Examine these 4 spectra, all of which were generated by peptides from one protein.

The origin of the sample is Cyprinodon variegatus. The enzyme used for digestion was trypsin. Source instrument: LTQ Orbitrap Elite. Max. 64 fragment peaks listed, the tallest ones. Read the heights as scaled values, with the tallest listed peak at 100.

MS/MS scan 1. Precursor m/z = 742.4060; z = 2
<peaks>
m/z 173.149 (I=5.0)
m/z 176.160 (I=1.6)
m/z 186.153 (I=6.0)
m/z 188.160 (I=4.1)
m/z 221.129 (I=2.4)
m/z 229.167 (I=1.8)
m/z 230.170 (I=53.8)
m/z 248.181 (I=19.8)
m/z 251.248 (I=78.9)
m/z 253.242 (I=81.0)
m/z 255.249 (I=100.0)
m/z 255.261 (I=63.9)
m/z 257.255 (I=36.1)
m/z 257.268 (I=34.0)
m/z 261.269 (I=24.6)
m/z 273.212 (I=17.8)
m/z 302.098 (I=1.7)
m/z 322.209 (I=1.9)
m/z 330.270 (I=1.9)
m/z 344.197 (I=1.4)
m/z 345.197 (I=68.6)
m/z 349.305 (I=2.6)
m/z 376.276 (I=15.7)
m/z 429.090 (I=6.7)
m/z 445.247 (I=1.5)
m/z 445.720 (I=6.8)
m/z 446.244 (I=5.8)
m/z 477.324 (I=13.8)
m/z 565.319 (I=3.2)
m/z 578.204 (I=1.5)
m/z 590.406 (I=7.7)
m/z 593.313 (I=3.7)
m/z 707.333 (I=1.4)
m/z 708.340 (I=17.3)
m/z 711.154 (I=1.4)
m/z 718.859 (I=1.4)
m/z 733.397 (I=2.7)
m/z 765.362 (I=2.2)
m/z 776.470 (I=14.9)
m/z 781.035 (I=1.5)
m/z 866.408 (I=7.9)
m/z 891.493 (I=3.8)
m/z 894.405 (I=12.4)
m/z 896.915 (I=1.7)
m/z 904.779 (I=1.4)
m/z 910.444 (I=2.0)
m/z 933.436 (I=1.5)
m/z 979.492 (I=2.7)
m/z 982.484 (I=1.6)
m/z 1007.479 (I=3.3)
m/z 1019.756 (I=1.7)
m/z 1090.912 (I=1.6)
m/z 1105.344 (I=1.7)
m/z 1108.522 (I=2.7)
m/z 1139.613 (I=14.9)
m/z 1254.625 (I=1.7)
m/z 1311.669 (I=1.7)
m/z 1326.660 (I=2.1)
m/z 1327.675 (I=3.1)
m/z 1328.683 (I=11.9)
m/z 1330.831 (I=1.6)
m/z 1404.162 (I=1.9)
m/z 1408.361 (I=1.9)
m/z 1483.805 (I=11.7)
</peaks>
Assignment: (tmt)-N(deam)TFDGELTK(tmt)
Est. probability: 99%
Ions assigned:
<peaks>
m/z 173.149 (I=5.0) <unknown>
m/z 176.160 (I=1.6) <unknown>
m/z 186.153 (I=6.0) <unknown>
m/z 188.160 (I=4.1) <unknown>
m/z 221.129 (I=2.4) <unknown>
m/z 229.167 (I=1.8) <unknown>
m/z 230.170 (I=53.8) <whole tag>
m/z 248.181 (I=19.8) <unknown>
m/z 251.248 (I=78.9) <unknown>
m/z 253.242 (I=81.0) <unknown>
m/z 255.249 (I=100.0) <unknown>
m/z 255.261 (I=63.9) <unknown>
m/z 257.255 (I=36.1) <unknown>
m/z 257.268 (I=34.0) <unknown>
m/z 261.269 (I=24.6) <unknown>
m/z 273.212 (I=17.8) <unknown>
m/z 302.098 (I=1.7) <internal-DGE>
m/z 322.209 (I=1.9) <unknown>
m/z 330.270 (I=1.9) <unknown>
m/z 344.197 (I=1.4) <unknown>
m/z 345.197 (I=68.6) <b1>
m/z 349.305 (I=2.6) <unknown>
m/z 376.276 (I=15.7) <y1>
m/z 429.090 (I=6.7) <unknown>
m/z 445.247 (I=1.5) <unknown>
m/z 445.720 (I=6.8) <unknown>
m/z 446.244 (I=5.8) <b2>
m/z 477.324 (I=13.8) <y2>
m/z 565.319 (I=3.2) <a3>
m/z 578.204 (I=1.5) <unknown>
m/z 590.406 (I=7.7) <y3>
m/z 593.313 (I=3.7) <b3>
m/z 707.333 (I=1.4) <unknown>
m/z 708.340 (I=17.3) <b4>
m/z 711.154 (I=1.4) <unknown>
m/z 718.859 (I=1.4) <unknown>
m/z 733.397 (I=2.7) <prec-H2O++>
m/z 765.362 (I=2.2) <b5>
m/z 776.470 (I=14.9) <y5>
m/z 781.035 (I=1.5) <unknown>
m/z 866.408 (I=7.9) <a6>
m/z 891.493 (I=3.8) <y6>
m/z 894.405 (I=12.4) <b6>
m/z 896.915 (I=1.7) <unknown>
m/z 904.779 (I=1.4) <unknown>
m/z 910.444 (I=2.0) <unknown>
m/z 933.436 (I=1.5) <unknown>
m/z 979.492 (I=2.7) <a7>
m/z 982.484 (I=1.6) <unknown>
m/z 1007.479 (I=3.3) <b7>
m/z 1019.756 (I=1.7) <unknown>
m/z 1090.912 (I=1.6) <unknown>
m/z 1105.344 (I=1.7) <unknown>
m/z 1108.522 (I=2.7) <unknown>
m/z 1139.613 (I=14.9) <y8>
m/z 1254.625 (I=1.7) <unknown>
m/z 1311.669 (I=1.7) <unknown>
m/z 1326.660 (I=2.1) <unknown>
m/z 1327.675 (I=3.1) <unknown>
m/z 1328.683 (I=11.9) <unknown>
m/z 1330.831 (I=1.6) <unknown>
m/z 1404.162 (I=1.9) <unknown>
m/z 1408.361 (I=1.9) <unknown>
m/z 1483.805 (I=11.7) <prec>
</peaks>

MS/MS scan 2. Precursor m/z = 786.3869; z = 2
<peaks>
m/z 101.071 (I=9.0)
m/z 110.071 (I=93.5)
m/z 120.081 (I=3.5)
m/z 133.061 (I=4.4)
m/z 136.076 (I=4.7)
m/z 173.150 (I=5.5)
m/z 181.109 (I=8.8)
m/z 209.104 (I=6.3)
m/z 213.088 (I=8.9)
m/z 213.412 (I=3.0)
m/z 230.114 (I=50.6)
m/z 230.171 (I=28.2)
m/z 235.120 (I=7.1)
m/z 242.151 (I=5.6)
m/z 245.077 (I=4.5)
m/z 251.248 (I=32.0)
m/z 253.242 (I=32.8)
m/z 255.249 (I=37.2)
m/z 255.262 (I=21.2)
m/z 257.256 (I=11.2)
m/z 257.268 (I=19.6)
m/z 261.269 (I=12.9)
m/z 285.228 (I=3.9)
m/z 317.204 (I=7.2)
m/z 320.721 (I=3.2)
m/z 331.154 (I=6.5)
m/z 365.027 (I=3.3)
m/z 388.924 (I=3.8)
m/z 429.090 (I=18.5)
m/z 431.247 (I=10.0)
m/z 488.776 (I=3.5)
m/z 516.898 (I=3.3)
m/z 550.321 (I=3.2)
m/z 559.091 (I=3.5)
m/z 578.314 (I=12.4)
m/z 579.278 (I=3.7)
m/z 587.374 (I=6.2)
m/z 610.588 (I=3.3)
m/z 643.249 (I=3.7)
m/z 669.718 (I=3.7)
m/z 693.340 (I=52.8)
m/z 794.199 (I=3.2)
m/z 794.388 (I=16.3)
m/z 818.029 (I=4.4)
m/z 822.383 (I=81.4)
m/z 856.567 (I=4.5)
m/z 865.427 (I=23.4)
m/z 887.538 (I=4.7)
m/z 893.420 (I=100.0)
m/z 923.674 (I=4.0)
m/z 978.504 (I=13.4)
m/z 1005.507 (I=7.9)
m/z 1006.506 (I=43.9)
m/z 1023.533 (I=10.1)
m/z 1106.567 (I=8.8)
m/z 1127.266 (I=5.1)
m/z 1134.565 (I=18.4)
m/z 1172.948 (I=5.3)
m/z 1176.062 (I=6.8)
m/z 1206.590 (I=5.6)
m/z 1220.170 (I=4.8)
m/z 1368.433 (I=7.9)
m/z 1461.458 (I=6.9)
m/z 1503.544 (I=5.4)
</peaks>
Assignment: (tmt)-SNFDEALQAHPN
Est. probability: 99%
Ions assigned:
<peaks>
m/z 101.071 (I=9.0) <imm. Q>
m/z 110.071 (I=93.5) <imm. H>
m/z 120.081 (I=3.5) <imm. F>
m/z 133.061 (I=4.4) <y1>
m/z 136.076 (I=4.7) <unknown>
m/z 173.150 (I=5.5) <unknown>
m/z 181.109 (I=8.8) <internal-AH-CO>
m/z 209.104 (I=6.3) <internal-AH>
m/z 213.088 (I=8.9) <y2-NH3>
m/z 213.412 (I=3.0) <unknown>
m/z 230.114 (I=50.6) <y2>
m/z 230.171 (I=28.2) <whole tag>
m/z 235.120 (I=7.1) <internal-HP>
m/z 242.151 (I=5.6) <internal-LQ>
m/z 245.077 (I=4.5) <internal-DE>
m/z 251.248 (I=32.0) <unknown>
m/z 253.242 (I=32.8) <unknown>
m/z 255.249 (I=37.2) <unknown>
m/z 255.262 (I=21.2) <unknown>
m/z 257.256 (I=11.2) <unknown>
m/z 257.268 (I=19.6) <unknown>
m/z 261.269 (I=12.9) <unknown>
m/z 285.228 (I=3.9) <unknown>
m/z 317.204 (I=7.2) <b1>
m/z 320.721 (I=3.2) <unknown>
m/z 331.154 (I=6.5) <unknown>
m/z 365.027 (I=3.3) <unknown>
m/z 388.924 (I=3.8) <unknown>
m/z 429.090 (I=18.5) <unknown>
m/z 431.247 (I=10.0) <b2>
m/z 488.776 (I=3.5) <unknown>
m/z 516.898 (I=3.3) <unknown>
m/z 550.321 (I=3.2) <a3>
m/z 559.091 (I=3.5) <unknown>
m/z 578.314 (I=12.4) <b3>
m/z 579.278 (I=3.7) <unknown>
m/z 587.374 (I=6.2) <unknown>
m/z 610.588 (I=3.3) <unknown>
m/z 643.249 (I=3.7) <unknown>
m/z 669.718 (I=3.7) <unknown>
m/z 693.340 (I=52.8) <b4>
m/z 794.199 (I=3.2) <unknown>
m/z 794.388 (I=16.3) <a5>
m/z 818.029 (I=4.4) <unknown>
m/z 822.383 (I=81.4) <b5>
m/z 856.567 (I=4.5) <unknown>
m/z 865.427 (I=23.4) <a6>
m/z 887.538 (I=4.7) <unknown>
m/z 893.420 (I=100.0) <b6>
m/z 923.674 (I=4.0) <unknown>
m/z 978.504 (I=13.4) <a7>
m/z 1005.507 (I=7.9) <unknown>
m/z 1006.506 (I=43.9) <b7>
m/z 1023.533 (I=10.1) <unknown>
m/z 1106.567 (I=8.8) <a8>
m/z 1127.266 (I=5.1) <unknown>
m/z 1134.565 (I=18.4) <b8>
m/z 1172.948 (I=5.3) <unknown>
m/z 1176.062 (I=6.8) <unknown>
m/z 1206.590 (I=5.6) <unknown>
m/z 1220.170 (I=4.8) <unknown>
m/z 1368.433 (I=7.9) <unknown>
m/z 1461.458 (I=6.9) <unknown>
m/z 1503.544 (I=5.4) <unknown>
</peaks>

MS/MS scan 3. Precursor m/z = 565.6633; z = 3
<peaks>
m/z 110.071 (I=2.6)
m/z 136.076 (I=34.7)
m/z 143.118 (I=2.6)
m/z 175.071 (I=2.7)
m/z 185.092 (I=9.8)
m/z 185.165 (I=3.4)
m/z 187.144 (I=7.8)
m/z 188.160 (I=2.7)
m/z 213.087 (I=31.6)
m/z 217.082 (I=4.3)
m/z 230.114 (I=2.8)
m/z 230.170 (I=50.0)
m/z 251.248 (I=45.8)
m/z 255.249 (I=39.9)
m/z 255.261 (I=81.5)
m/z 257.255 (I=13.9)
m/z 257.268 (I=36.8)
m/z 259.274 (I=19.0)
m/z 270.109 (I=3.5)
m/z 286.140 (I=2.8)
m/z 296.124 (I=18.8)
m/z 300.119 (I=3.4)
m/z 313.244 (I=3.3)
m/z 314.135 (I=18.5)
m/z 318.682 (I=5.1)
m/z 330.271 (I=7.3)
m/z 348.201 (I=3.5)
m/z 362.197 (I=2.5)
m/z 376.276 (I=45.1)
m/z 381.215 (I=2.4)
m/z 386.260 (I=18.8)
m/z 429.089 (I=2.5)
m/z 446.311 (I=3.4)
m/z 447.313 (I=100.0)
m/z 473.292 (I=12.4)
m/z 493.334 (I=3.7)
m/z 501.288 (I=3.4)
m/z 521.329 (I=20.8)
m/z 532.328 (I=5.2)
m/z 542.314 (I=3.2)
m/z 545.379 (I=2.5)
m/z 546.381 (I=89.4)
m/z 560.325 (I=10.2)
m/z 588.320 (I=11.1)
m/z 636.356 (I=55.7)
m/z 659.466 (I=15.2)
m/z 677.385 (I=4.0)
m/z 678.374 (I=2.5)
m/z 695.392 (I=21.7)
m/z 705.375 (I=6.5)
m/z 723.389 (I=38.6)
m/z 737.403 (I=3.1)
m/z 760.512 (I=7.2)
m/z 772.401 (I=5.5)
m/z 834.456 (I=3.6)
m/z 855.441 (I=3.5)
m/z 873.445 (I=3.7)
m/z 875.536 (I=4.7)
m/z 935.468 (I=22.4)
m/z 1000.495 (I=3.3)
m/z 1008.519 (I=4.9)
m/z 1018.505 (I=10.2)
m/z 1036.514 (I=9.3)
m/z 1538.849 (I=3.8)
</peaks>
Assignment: YK(tmt)DSPDTIVAK(tmt)
Est. probability: 99%
Ions assigned:
<peaks>
m/z 110.071 (I=2.6) <unknown>
m/z 136.076 (I=34.7) <imm. Y>
m/z 143.118 (I=2.6) <unknown>
m/z 175.071 (I=2.7) <unknown>
m/z 185.092 (I=9.8) <internal-SP>
m/z 185.165 (I=3.4) <unknown>
m/z 187.144 (I=7.8) <unknown>
m/z 188.160 (I=2.7) <unknown>
m/z 213.087 (I=31.6) <internal-PD>
m/z 217.082 (I=4.3) <internal-DT>
m/z 230.114 (I=2.8) <unknown>
m/z 230.170 (I=50.0) <whole tag>
m/z 251.248 (I=45.8) <unknown>
m/z 255.249 (I=39.9) <unknown>
m/z 255.261 (I=81.5) <unknown>
m/z 257.255 (I=13.9) <unknown>
m/z 257.268 (I=36.8) <unknown>
m/z 259.274 (I=19.0) <unknown>
m/z 270.109 (I=3.5) <unknown>
m/z 286.140 (I=2.8) <unknown>
m/z 296.124 (I=18.8) <internal-PDT-H2O>
m/z 300.119 (I=3.4) <internal-DSP>
m/z 313.244 (I=3.3) <unknown>
m/z 314.135 (I=18.5) <internal-PDT>
m/z 318.682 (I=5.1) <b3++>
m/z 330.271 (I=7.3) <unknown>
m/z 348.201 (I=3.5) <unknown>
m/z 362.197 (I=2.5) <b4++>
m/z 376.276 (I=45.1) <y1>
m/z 381.215 (I=2.4) <unknown>
m/z 386.260 (I=18.8) <unknown>
m/z 429.089 (I=2.5) <unknown>
m/z 446.311 (I=3.4) <unknown>
m/z 447.313 (I=100.0) <y2>
m/z 473.292 (I=12.4) <internal-K(tmt)D>
m/z 493.334 (I=3.7) <a2>
m/z 501.288 (I=3.4) <unknown>
m/z 521.329 (I=20.8) <b2>
m/z 532.328 (I=5.2) <unknown>
m/z 542.314 (I=3.2) <internal-K(tmt)DS-H2O>
m/z 545.379 (I=2.5) <unknown>
m/z 546.381 (I=89.4) <y3>
m/z 560.325 (I=10.2) <internal-K(tmt)DS>
m/z 588.320 (I=11.1) <unknown>
m/z 636.356 (I=55.7) <b3>
m/z 659.466 (I=15.2) <y4>
m/z 677.385 (I=4.0) <unknown>
m/z 678.374 (I=2.5) <unknown>
m/z 695.392 (I=21.7) <a4>
m/z 705.375 (I=6.5) <b4-H2O>
m/z 723.389 (I=38.6) <b4>
m/z 737.403 (I=3.1) <unknown>
m/z 760.512 (I=7.2) <y5>
m/z 772.401 (I=5.5) <unknown>
m/z 834.456 (I=3.6) <unknown>
m/z 855.441 (I=3.5) <unknown>
m/z 873.445 (I=3.7) <unknown>
m/z 875.536 (I=4.7) <y6>
m/z 935.468 (I=22.4) <b6>
m/z 1000.495 (I=3.3) <unknown>
m/z 1008.519 (I=4.9) <a7>
m/z 1018.505 (I=10.2) <b7-H2O>
m/z 1036.514 (I=9.3) <b7>
m/z 1538.849 (I=3.8) <unknown>
</peaks>

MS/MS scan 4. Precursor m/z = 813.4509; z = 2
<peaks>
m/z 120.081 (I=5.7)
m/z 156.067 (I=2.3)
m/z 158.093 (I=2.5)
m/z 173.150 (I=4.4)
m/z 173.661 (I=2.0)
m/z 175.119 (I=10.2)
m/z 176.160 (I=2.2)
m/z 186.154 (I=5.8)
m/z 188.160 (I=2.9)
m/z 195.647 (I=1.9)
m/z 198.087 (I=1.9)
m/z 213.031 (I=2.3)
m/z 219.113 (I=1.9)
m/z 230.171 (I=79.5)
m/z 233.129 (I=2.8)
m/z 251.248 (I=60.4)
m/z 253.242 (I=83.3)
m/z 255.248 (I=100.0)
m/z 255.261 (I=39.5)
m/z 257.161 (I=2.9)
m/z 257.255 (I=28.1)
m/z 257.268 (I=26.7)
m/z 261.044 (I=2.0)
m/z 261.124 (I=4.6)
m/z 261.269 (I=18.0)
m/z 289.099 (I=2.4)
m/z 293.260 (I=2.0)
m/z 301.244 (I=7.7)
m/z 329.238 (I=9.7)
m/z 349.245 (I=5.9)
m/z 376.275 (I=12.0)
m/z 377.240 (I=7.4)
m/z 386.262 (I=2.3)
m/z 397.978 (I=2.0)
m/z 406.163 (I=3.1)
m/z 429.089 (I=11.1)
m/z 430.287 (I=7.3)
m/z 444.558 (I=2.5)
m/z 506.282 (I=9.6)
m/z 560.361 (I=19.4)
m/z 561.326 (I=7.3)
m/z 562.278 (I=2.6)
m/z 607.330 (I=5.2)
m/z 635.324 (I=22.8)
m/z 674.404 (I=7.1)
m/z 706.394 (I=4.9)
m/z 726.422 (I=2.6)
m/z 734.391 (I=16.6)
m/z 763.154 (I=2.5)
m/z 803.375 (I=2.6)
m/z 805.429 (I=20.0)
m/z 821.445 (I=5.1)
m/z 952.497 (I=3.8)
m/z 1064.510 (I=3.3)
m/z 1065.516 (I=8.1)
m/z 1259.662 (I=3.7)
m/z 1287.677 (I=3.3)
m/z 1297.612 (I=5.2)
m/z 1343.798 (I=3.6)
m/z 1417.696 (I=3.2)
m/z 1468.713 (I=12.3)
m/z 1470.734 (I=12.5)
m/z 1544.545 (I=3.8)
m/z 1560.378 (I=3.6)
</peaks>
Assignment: (tmt)-FEEVAFNPSK(tmt)
Est. probability: 99%
Ions assigned:
<peaks>
m/z 120.081 (I=5.7) <imm. F>
m/z 156.067 (I=2.3) <unknown>
m/z 158.093 (I=2.5) <unknown>
m/z 173.150 (I=4.4) <unknown>
m/z 173.661 (I=2.0) <unknown>
m/z 175.119 (I=10.2) <unknown>
m/z 176.160 (I=2.2) <unknown>
m/z 186.154 (I=5.8) <unknown>
m/z 188.160 (I=2.9) <unknown>
m/z 195.647 (I=1.9) <unknown>
m/z 198.087 (I=1.9) <unknown>
m/z 213.031 (I=2.3) <unknown>
m/z 219.113 (I=1.9) <unknown>
m/z 230.171 (I=79.5) <whole tag>
m/z 233.129 (I=2.8) <unknown>
m/z 251.248 (I=60.4) <unknown>
m/z 253.242 (I=83.3) <unknown>
m/z 255.248 (I=100.0) <unknown>
m/z 255.261 (I=39.5) <unknown>
m/z 257.161 (I=2.9) <unknown>
m/z 257.255 (I=28.1) <unknown>
m/z 257.268 (I=26.7) <unknown>
m/z 261.044 (I=2.0) <unknown>
m/z 261.124 (I=4.6) <unknown>
m/z 261.269 (I=18.0) <unknown>
m/z 289.099 (I=2.4) <unknown>
m/z 293.260 (I=2.0) <unknown>
m/z 301.244 (I=7.7) <unknown>
m/z 329.238 (I=9.7) <unknown>
m/z 349.245 (I=5.9) <a1>
m/z 376.275 (I=12.0) <y1>
m/z 377.240 (I=7.4) <b1>
m/z 386.262 (I=2.3) <unknown>
m/z 397.978 (I=2.0) <unknown>
m/z 406.163 (I=3.1) <unknown>
m/z 429.089 (I=11.1) <unknown>
m/z 430.287 (I=7.3) <unknown>
m/z 444.558 (I=2.5) <unknown>
m/z 506.282 (I=9.6) <b2>
m/z 560.361 (I=19.4) <y3>
m/z 561.326 (I=7.3) <unknown>
m/z 562.278 (I=2.6) <unknown>
m/z 607.330 (I=5.2) <a3>
m/z 635.324 (I=22.8) <b3>
m/z 674.404 (I=7.1) <y4>
m/z 706.394 (I=4.9) <a4>
m/z 726.422 (I=2.6) <unknown>
m/z 734.391 (I=16.6) <b4>
m/z 763.154 (I=2.5) <unknown>
m/z 803.375 (I=2.6) <unknown>
m/z 805.429 (I=20.0) <b5>
m/z 821.445 (I=5.1) <unknown>
m/z 952.497 (I=3.8) <b6>
m/z 1064.510 (I=3.3) <unknown>
m/z 1065.516 (I=8.1) <unknown>
m/z 1259.662 (I=3.7) <unknown>
m/z 1287.677 (I=3.3) <unknown>
m/z 1297.612 (I=5.2) <unknown>
m/z 1343.798 (I=3.6) <unknown>
m/z 1417.696 (I=3.2) <unknown>
m/z 1468.713 (I=12.3) <unknown>
m/z 1470.734 (I=12.5) <unknown>
m/z 1544.545 (I=3.8) <unknown>
m/z 1560.378 (I=3.6) <unknown>
</peaks>

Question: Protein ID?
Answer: Protein disulfide-isomerase (A0A3Q2CL87).

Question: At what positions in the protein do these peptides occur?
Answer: SNFDEALQAHPN (31-42), NTFDGELTK (213-221), FEEVAFNPSK (376-385), YKDSPDTIVAK (413-423).

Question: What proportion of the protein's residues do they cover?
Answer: Sequence coverage: 42/512 residues, 8%.